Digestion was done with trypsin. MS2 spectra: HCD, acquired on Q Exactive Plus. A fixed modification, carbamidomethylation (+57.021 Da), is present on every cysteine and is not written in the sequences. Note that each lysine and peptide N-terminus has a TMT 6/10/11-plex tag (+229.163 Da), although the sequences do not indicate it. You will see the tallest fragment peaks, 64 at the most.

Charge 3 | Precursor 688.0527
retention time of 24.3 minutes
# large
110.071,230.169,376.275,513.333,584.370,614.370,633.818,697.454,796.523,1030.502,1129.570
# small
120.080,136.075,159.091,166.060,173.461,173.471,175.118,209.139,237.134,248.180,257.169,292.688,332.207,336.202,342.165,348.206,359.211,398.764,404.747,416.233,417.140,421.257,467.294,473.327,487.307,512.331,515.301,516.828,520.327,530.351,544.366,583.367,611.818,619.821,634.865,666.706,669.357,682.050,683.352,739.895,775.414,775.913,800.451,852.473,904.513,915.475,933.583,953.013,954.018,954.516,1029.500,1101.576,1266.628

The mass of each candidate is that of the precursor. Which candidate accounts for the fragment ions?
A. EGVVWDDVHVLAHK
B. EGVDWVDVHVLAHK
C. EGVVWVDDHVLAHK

The answer is EGVVWDDVHVLAHK, option A. Matched b and y ions: 25 for A, 23 for B and 22 for C.

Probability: 99%
Peak annotations:
376.275,y1
513.333,y2
257.169,y2(2+)
584.370,y3
292.688,y3(2+)
697.454,y4
796.523,y5
398.764,y5(2+)
933.583,y6
467.294,y6(2+)
516.828,y7(2+)
852.473,y13(2+)
359.211,b1
416.233,b2
515.301,b3
614.370,b4
800.451,b5
915.475,b6
1030.502,b7
1129.570,b8
1266.628,b9
633.818,b9(2+)
683.352,b10(2+)
739.895,b11(2+)
775.414,b12(2+)
487.307,a3
1101.576,a8
682.050,precursor-H2O(3+)
209.139,VH-CO internal
237.134,VH internal
336.202,VHV internal
417.140,WDD internal
421.257,HVLA internal
110.071,H immonium
159.091,W immonium
230.169,tag ion
775.913,b12(2+) isotope